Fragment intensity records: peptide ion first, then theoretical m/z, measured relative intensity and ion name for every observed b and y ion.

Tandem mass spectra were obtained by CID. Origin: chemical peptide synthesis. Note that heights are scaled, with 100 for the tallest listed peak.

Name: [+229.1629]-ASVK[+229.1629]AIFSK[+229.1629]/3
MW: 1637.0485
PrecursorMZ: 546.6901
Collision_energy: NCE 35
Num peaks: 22
188.64 3 y1++
301.21 14 b1
376.28 27 y1
388.24 9 b2
422.79 45 b4++
458.31 80 b5++
463.31 36 y2
487.31 8 b3
514.85 100 b6++
576.38 25 y6++
588.38 47 b7++
610.38 96 y3
625.92 19 y7++
631.90 15 b8++
669.43 39 y8++
723.46 29 y4
794.50 22 y5
844.57 3 b4
915.60 3 b5
1028.69 5 b6
1175.76 1 b7
1250.82 1 y7

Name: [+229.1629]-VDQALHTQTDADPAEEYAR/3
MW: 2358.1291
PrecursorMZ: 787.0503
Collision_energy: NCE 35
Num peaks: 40
329.24 3 b1
409.22 6 y3
418.20 1 y7++
444.27 16 b2
447.26 15 b6++
475.71 10 y8++
497.78 22 b7++
538.26 10 y4
561.81 19 b8++
572.32 7 b3
612.33 8 b9++
619.27 2 y11++
643.36 18 b4
667.30 2 y5
669.85 34 b10++
705.36 13 b11++
733.82 8 y13++
738.34 2 y6
756.45 49 b5
762.88 100 b12++
802.35 8 y14++
811.40 1 b13++
835.39 83 y7
846.92 3 b14++
858.89 7 y15++
893.50 15 b6
894.41 6 y16++
911.44 6 b15++
950.42 22 y8
958.44 5 y17++
975.97 4 b16++
994.55 3 b7
1015.96 2 y18++
1021.46 19 y9
1057.50 5 b17++
1093.02 9 b18++
1136.49 14 y10
1237.53 13 y11
1365.59 6 y12
1466.64 10 y13

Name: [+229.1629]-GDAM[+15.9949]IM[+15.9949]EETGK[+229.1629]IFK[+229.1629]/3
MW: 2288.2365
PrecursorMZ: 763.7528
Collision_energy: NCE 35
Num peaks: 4
402.22 100 b2
576.38 100 y6++
640.90 100 y7++
880.41 100 b6

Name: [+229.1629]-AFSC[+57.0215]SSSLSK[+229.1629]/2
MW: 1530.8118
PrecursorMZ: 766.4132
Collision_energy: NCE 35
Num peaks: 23
301.21 48 b1
375.73 9 y5++
376.28 63 y1
419.25 2 y6++
448.28 45 b2
463.31 52 y2
499.26 2 y7++
535.31 29 b3
542.78 2 y8++
576.39 28 y3
616.31 9 y9++
663.42 55 y4
695.34 39 b4
750.46 89 y5
782.37 23 b5
837.49 61 y6
869.40 27 b6
956.43 37 b7
997.52 49 y7
1069.52 40 b8
1084.55 100 y8
1156.55 47 b9
1231.62 73 y9

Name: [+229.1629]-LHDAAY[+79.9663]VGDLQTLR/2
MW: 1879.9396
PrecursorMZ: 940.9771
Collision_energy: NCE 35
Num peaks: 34
288.20 1 y2
343.25 14 b1
389.25 3 y3
480.31 12 b2
517.31 5 y4
540.26 1 b7++
568.77 2 b8++
595.34 99 b3
626.28 4 b9++
630.39 100 y5
643.81 1 y11++
666.38 11 b4
682.83 1 b10++
701.32 2 y12++
737.41 16 b5
745.42 6 y6
746.86 2 b11++
769.85 10 y13++
797.38 2 b12++
802.44 18 y7
853.92 10 b13++
901.51 80 y8
980.44 12 b6
1079.51 11 b7
1136.53 5 b8
1144.54 11 y9
1215.58 15 y10
1251.56 66 b9
1286.61 85 y11
1364.64 7 b10
1401.64 14 y12
1492.70 4 b11
1538.70 14 y13
1706.84 6 b13

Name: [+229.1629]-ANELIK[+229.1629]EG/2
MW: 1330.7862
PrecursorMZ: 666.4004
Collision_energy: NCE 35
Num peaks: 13
301.21 23 b1
415.25 22 b2
516.30 22 y7++
544.29 78 b3
562.34 70 y3
564.36 81 b6++
628.88 84 b7++
657.38 100 b4
675.42 36 y4
770.46 54 b5
788.51 65 y5
917.55 18 y6
1031.59 42 y7

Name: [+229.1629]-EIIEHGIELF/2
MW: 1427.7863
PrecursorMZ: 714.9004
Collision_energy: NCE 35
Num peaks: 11
359.21 2 b1
426.24 8 b5++
454.76 28 b6++
472.30 3 b2
511.30 16 b7++
575.82 100 b8++
585.38 5 b3
632.36 60 b9++
851.48 8 b5
908.50 3 b6
1021.59 4 b7

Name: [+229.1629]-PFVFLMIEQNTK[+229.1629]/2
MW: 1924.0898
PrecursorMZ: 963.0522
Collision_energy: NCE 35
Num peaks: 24
376.28 42 y1
474.29 37 b2
477.32 18 y2
546.80 7 y7++
573.36 50 b3
591.37 23 y3
676.88 5 y9++
719.42 52 y4
720.43 77 b4
726.41 2 y10++
799.94 17 y11++
833.51 100 b5
848.47 62 y5
964.55 8 b6
1077.64 32 b7
1092.59 53 y7
1205.68 45 y8
1206.68 52 b8
1334.74 13 b9
1352.74 55 y9
1448.78 8 b10
1451.81 13 y10
1549.83 5 b11
1598.88 8 y11

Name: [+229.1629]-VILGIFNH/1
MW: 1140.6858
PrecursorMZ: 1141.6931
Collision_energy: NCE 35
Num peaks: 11
329.24 3 b1
417.19 2 y3
442.32 16 b2
555.41 22 b3
587.29 8 y5
612.43 48 b4
700.38 16 y6
725.51 69 b5
813.46 20 y7
872.58 56 b6
986.62 100 b7